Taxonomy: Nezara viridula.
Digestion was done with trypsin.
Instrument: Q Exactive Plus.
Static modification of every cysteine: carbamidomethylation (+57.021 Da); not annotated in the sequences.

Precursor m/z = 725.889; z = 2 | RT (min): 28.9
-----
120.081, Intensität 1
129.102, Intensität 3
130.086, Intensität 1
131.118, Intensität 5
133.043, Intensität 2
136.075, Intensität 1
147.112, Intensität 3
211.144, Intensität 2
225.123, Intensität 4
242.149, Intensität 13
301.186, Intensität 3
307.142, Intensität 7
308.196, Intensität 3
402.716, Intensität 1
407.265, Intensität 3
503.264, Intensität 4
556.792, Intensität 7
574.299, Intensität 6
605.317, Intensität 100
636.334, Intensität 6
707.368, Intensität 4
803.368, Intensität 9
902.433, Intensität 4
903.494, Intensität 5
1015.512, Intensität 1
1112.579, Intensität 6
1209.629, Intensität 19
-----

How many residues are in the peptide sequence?
14 residues.

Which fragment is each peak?
y1-H2O = 129.102, y1-NH3 = 130.086, imm. C(cam) = 133.043, y1 = 147.112, PL internal = 211.144, b2-NH3 = 225.123, b2 = 242.149, y2 = 307.142, PPL internal = 308.196, PPLV internal = 407.265, y4 = 503.264, y11++ = 556.792, y5 = 574.299, y12++ = 605.317, y8 = 803.368, y9 = 902.433, y10 = 1015.512, y11 = 1112.579, y12 = 1209.629

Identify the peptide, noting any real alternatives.
IQPPLVGGDAPVCK (prob. 99%)

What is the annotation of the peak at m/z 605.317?
At m/z 605.317 the ion is y12++, which denotes the last 12 residues (PPLVGGDAPVCK), charge 2+.